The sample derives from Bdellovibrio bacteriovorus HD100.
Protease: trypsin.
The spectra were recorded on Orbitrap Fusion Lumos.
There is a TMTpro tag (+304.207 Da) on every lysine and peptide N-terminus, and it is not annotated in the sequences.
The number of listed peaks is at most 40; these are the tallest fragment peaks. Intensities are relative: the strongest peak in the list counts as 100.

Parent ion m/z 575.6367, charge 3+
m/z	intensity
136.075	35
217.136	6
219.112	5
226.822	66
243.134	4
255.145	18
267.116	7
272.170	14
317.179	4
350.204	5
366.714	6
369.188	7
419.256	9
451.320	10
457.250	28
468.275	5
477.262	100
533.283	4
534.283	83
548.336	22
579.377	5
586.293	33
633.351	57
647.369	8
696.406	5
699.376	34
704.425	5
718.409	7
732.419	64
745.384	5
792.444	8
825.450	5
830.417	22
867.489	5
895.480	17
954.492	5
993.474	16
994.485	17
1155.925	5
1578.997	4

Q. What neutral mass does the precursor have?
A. 1723.888 Da, calculated as (m/z − 1.00728) × 3.

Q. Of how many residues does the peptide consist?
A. 12 residues long.

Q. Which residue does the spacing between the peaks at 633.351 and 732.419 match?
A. It works out to 99.068, which fits valine (V) (residue mass 99.068).

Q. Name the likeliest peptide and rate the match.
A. NDVVYMLEANPR
Confidence in the match: 0.99
Close rivals: nothing close

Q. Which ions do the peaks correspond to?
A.
136.075	Imm-Y
243.134	internal LE
255.145	y2-NH3
272.170	y2
369.188	y3-NH3
419.256	b1
457.250	y4
534.283	b2
586.293	y5
633.351	b3
699.376	y6
704.425	a4
732.419	b4
830.417	y7
867.489	a5
895.480	b5
993.474	y8
994.485	y8 iso1

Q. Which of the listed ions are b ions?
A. b1, b2, b3, b4 and b5.

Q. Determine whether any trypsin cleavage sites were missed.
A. No, none.